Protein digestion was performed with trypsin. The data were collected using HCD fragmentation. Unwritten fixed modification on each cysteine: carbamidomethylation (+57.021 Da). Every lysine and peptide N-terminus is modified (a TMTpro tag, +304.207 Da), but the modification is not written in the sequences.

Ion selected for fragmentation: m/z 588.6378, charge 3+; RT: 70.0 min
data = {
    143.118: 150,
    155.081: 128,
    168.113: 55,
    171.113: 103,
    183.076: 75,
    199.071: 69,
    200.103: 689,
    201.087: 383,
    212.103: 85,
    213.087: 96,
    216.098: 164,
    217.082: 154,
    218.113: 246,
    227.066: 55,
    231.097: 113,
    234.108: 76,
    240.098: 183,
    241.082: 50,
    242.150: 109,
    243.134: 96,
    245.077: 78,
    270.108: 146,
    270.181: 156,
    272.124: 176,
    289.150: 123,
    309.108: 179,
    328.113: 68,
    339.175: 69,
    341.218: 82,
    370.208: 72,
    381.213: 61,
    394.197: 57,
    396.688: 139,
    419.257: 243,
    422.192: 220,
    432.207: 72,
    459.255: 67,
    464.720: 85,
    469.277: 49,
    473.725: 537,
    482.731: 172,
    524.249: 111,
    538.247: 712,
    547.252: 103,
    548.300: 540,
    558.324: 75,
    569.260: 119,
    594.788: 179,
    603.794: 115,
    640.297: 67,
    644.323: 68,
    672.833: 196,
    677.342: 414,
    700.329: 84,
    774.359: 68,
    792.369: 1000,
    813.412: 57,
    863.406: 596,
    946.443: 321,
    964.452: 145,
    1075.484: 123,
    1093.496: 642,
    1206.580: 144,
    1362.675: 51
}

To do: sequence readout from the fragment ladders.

The precursor sits at m/z 588.6378 with charge 3+, so the neutral mass is 1762.892 Da.

Reading the y ions from the C-terminus, with water plus a proton (19.018) as the start:
y2 218.113: +199.095 = perhaps A + Q (order unknown)
y3 289.150: +71.037 = A
y5 459.255: +170.105 = perhaps A + V, or G + L/I (order unknown)
y6 558.324: +99.069 = V
Going from the last y ion to the whole peptide (MH+): 1205.57 = a gap (residues unknown)

b ions read from the N-terminal end; the starting point is a proton (1.007):
b1 419.257: +418.250 = N with the terminal +304.21
b2 548.300: +129.043 = E
b3 677.342: +129.042 = E
b4 792.369: +115.027 = D
b5 863.406: +71.037 = A
b6 964.452: +101.046 = T
b7 1093.496: +129.044 = E
b8 1206.580: +113.084 = L/I
b 1362.675: +156.095 = perhaps R, or G + V (order unknown)

From b 1362.675, y 459.255 and the neutral mass: 57.02 = G
From b 1362.675, y 289.150 and the neutral mass: 113.08 = L/I

These singly charged ions give only part of the sequence: NEEDATELVGLA[199.095]. Any L could be I.

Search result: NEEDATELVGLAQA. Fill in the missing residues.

QA weighs 199.096, for the gap of 199.095.
The peptide's calculated mass is 1762.891 Da.

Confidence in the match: confident, 99%
Peak labels:
  143.12 internal GL-CO
  171.11 internal GL
  200.10 y2-H2O
  201.09 y2-NH3
  213.09 internal TE-H2O
  217.08 internal ED-CO
  218.11 y2
  227.07 internal ED-H2O
  231.10 internal TE
  242.15 internal GLA
  243.13 internal EL
  245.08 internal ED
  270.18 internal LVG
  272.12 y3-NH3
  289.15 y3
  341.22 internal VGLA
  370.21 internal GLAQ
  419.26 b1
  459.26 y5
  548.30 b2
  558.32 y6
  677.34 b3
  774.36 b4-H2O
  792.37 b4
  863.41 b5
  946.44 b6-H2O
  964.45 b6
  1075.48 b7-H2O
  1093.50 b7
  1206.58 b8
  1362.68 b10